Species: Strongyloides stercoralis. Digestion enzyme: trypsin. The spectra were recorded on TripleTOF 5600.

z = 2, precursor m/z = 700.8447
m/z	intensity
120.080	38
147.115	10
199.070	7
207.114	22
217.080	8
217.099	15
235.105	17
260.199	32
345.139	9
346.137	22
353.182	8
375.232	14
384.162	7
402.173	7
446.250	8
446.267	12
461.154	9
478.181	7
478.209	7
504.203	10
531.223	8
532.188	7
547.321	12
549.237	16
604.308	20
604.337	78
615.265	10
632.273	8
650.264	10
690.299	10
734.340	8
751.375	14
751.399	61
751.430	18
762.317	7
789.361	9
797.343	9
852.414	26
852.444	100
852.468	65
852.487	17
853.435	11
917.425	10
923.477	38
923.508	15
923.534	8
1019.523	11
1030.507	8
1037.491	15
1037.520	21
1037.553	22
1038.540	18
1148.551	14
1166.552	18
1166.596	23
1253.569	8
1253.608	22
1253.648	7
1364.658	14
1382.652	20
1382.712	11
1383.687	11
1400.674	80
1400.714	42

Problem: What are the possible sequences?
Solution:
1. FSENATFGTADIK - 0.99

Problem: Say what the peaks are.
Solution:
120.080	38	F immonium
147.115	10	y1
199.070	7	internal SE-H2O
207.114	22	a2
217.080	8	internal SE
217.099	15	b2-H2O
235.105	17	b2
260.199	32	y2
345.139	9	internal GTAD
346.137	22	b3-H2O
353.182	8	?
375.232	14	?
384.162	7	?
402.173	7	?
446.250	8	?
446.267	12	y4
461.154	9	?
478.181	7	?
478.209	7	?
504.203	10	?
531.223	8	b5-H2O
532.188	7	?
547.321	12	?
549.237	16	b5
604.308	20	?
604.337	78	y6
615.265	10	?
632.273	8	b6-H2O
650.264	10	?
690.299	10	?
734.340	8	?
751.375	14	?
751.399	61	y7
751.430	18	?
762.317	7	?
789.361	9	?
797.343	9	b7
852.414	26	?
852.444	100	y8
852.468	65	?
852.487	17	?
853.435	11	?
917.425	10	?
923.477	38	y9
923.508	15	?
923.534	8	?
1019.523	11	y10-H2O
1030.507	8	?
1037.491	15	?
1037.520	21	y10
1037.553	22	?
1038.540	18	?
1148.551	14	y11-H2O
1166.552	18	y11
1166.596	23	?
1253.569	8	?
1253.608	22	y12
1253.648	7	?
1364.658	14	?
1382.652	20	?
1382.712	11	?
1383.687	11	?
1400.674	80	precursor
1400.714	42	?

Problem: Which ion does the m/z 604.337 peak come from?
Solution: That's y6 at m/z 604.337, in other words the last 6 residues (GTADIK), charge 1+.

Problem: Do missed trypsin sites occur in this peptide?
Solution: None present.